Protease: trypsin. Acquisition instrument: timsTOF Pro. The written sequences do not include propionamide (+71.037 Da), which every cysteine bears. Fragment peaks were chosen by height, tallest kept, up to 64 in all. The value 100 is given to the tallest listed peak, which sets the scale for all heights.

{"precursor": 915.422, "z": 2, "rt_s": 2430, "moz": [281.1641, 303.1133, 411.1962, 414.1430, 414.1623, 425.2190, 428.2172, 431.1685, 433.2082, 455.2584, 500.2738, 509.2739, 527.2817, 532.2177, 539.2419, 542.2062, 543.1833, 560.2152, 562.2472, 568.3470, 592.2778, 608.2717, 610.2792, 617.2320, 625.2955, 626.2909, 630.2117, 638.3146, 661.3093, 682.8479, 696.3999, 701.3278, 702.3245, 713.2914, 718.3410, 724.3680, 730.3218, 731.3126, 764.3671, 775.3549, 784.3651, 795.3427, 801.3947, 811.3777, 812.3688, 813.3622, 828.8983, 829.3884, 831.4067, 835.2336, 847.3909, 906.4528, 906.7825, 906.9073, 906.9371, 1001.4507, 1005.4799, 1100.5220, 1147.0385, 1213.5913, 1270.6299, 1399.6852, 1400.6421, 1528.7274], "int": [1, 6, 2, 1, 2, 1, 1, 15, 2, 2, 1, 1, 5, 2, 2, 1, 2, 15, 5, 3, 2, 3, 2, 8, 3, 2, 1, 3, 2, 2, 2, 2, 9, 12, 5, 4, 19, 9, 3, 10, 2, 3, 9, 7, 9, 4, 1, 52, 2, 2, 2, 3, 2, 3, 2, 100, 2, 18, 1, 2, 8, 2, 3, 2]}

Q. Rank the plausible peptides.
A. {"CQQEGLVPEGGVEEER": "99%"}

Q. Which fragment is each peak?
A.
y3: 433.2082
y4: 562.2472
y5: 661.3093
y6: 718.3410
y7: 775.3549
y9: 1001.4507
y10: 1100.5220
y11: 1213.5913
y12: 1270.6299
y13: 1399.6852
y14++: 764.3671
b2: 303.1133
b3: 431.1685
b4: 560.2152
b5: 617.2320
b6: 730.3218
b7: 829.3884
b3-NH3: 414.1430
b4-H2O: 542.2062
b4-NH3: 543.1833
b6-NH3: 713.2914
b7-H2O: 811.3777
b7-NH3: 812.3688
a4: 532.2177
a6: 702.3245
a7: 801.3947
parent-NH3++: 906.9073
int. QEGL: 428.2172

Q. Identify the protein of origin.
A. F-box only protein 2 (FBXO2, Q9UK22), residues 92 to 107.

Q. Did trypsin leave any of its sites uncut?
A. The peptide contains none.

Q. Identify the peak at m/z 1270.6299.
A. What appears at m/z 1270.6299 is y12, namely the last 12 residues (GLVPEGGVEEER), charge 1+.

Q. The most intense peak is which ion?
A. m/z 1001.4507: y9, the last 9 residues (PEGGVEEER), charge 1+.